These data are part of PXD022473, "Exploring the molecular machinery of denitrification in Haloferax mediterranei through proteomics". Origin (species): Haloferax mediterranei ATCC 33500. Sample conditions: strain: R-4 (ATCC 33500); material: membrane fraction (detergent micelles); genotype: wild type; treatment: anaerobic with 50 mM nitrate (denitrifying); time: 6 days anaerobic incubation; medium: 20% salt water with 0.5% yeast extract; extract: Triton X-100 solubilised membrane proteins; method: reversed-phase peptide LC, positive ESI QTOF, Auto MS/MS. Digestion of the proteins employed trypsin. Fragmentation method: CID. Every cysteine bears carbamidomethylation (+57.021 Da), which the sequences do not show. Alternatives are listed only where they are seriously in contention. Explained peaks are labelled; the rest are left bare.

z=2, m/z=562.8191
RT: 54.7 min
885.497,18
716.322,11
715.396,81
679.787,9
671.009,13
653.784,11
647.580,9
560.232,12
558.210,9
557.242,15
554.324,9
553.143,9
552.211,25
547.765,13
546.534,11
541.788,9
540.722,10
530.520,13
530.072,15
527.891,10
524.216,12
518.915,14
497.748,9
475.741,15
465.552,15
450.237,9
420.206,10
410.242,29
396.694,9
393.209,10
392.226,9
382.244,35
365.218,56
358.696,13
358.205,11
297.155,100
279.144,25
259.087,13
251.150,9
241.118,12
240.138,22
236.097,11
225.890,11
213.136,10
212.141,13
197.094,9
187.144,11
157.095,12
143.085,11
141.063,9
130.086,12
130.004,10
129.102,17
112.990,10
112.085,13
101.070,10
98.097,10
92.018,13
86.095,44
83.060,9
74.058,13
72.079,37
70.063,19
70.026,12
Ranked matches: unassigned
Measured neutral mass: 1123.624 Da